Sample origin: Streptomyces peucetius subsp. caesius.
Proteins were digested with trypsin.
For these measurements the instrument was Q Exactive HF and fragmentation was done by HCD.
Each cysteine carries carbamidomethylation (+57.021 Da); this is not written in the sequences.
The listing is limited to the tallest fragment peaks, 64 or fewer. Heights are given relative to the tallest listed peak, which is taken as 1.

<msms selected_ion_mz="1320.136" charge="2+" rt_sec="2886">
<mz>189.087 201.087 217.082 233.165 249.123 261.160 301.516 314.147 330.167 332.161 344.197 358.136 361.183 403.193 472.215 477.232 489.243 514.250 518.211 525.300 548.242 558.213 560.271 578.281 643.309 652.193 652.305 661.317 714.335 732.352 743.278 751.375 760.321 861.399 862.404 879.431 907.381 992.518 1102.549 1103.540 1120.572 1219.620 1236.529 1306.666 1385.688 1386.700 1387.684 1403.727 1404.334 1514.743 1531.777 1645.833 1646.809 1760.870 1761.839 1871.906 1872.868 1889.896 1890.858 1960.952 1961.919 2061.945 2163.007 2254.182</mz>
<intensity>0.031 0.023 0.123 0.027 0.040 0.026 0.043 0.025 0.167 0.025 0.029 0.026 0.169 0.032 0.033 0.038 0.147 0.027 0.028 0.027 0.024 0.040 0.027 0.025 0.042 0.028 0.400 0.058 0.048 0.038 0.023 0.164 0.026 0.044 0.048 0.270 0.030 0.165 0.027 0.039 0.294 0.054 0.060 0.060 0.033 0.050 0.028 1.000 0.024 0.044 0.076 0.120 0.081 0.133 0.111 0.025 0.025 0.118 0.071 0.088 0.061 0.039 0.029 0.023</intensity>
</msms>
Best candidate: SEIFTTAEDNQPSVQIQVYQGER [firm]
Monoisotopic mass: 2638.2511 Da
Bonds covered: 19 of 22
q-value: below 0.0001
From protein: Chaperone protein DnaK (dnaK, A0ABY6IGM5)
Residues: 399-421
Protein's organism: Streptomyces peucetius
Matched peaks: a2 = 189.09, int(AE) = 201.09, b2 = 217.08, int(IF-CO) = 233.17, int(FT) = 249.12, int(IF) = 261.16, b3 = 330.17, int(DNQ) = 358.14, y3 = 361.18, y4-NH3 = 472.22, b4 = 477.23, y4 = 489.24, int(PSVQI) = 525.30, b5-H2O = 560.27, b5 = 578.28, y5 = 652.31, b6-H2O = 661.32, b7-H2O = 732.35, y6 = 751.38, b8-H2O = 861.40, y7-NH3 = 862.40, y7 = 879.43, y8 = 992.52, y9-H2O = 1102.55, y9-NH3 = 1103.54, y9 = 1120.57, y10 = 1219.62, b11 = 1236.53, y11 = 1306.67, y12-NH3 = 1386.70, y12 = 1403.73, y13-NH3 = 1514.74, y13 = 1531.78, y14 = 1645.83, y15 = 1760.87, y16-H2O = 1871.91, y16-NH3 = 1872.87, y16 = 1889.90, y17 = 1960.95, y18 = 2061.95, y19 = 2163.01